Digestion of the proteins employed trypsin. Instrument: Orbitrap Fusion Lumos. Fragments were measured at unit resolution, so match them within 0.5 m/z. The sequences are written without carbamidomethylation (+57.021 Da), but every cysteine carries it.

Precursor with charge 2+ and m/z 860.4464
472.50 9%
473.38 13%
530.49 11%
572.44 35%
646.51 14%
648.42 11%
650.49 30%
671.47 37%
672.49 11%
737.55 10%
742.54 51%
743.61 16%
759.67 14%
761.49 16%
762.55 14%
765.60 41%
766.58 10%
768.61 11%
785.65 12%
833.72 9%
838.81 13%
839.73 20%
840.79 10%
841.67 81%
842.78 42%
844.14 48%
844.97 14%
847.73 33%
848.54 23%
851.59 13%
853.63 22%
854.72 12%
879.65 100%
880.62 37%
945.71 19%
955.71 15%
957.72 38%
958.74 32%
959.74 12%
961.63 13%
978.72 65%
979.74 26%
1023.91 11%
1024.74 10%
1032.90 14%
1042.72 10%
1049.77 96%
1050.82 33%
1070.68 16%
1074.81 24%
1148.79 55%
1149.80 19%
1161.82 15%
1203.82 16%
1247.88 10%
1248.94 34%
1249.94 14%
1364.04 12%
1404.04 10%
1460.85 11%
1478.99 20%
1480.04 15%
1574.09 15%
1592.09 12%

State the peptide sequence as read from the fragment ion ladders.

Precursor record: m/z 860.4464 | charge 2+ | neutral mass 1718.878 Da.

y series, C-terminal residue first, counted from water plus a proton (19.018):
y? 759.67: +740.65 = unidentified residues
y? 945.71: +186.04 = W
y? 1161.82: +216.11 = perhaps D + T, or E + S (order unknown)
y? 1248.94: +87.12 = S
y? 1364.04: +115.10 = D
y? 1478.99: +114.95 = D
y? 1592.09: +113.10 = L/I
Taking the last y ion from MH+ leaves 127.80 = K/Q

Here is the b series, read from the N-terminus and starting from a proton (1.007):
b? 472.50: +471.49 = unidentified residues
b? 961.63: +489.13 = unidentified residues
b? 1203.82: +242.19 = perhaps E + L/I, or K/Q + N (order unknown)
b? 1404.04: +200.22 = perhaps A + E, or L/I + S, or T + V (order unknown)
b? 1460.85: +56.81 = G
b? 1574.09: +113.24 = L/I
From: last b ion; to: whole peptide (MH+ - H2O); difference: 127.78 = K/Q

Combined: (K/Q)LDDS<216.11>W<242.19><200.22>GL(K/Q). These steps give only the mass of each gap. Each L may be isoleucine.

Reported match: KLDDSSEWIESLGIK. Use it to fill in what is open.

Gap 216.11 -> SE (216.075)
Gap 242.19 -> IE (242.127)
Gap 200.22 -> SL (200.116)
Its calculated mass is 1718.873 Da, and the precursor gives 1718.878.

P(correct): 99%
Marked peaks:
m/z 472.50: b4
m/z 646.51: b6 or y6
m/z 759.67: y7
m/z 851.59: prec-H2O++
m/z 945.71: y8
m/z 961.63: b8
m/z 1074.81: y9 or b9
m/z 1161.82: y10
m/z 1203.82: b10
m/z 1248.94: y11
m/z 1249.94: y11 isotope
m/z 1364.04: y12
m/z 1404.04: b12
m/z 1460.85: b13
m/z 1478.99: y13
m/z 1480.04: y13 isotope
m/z 1574.09: b14
m/z 1592.09: y14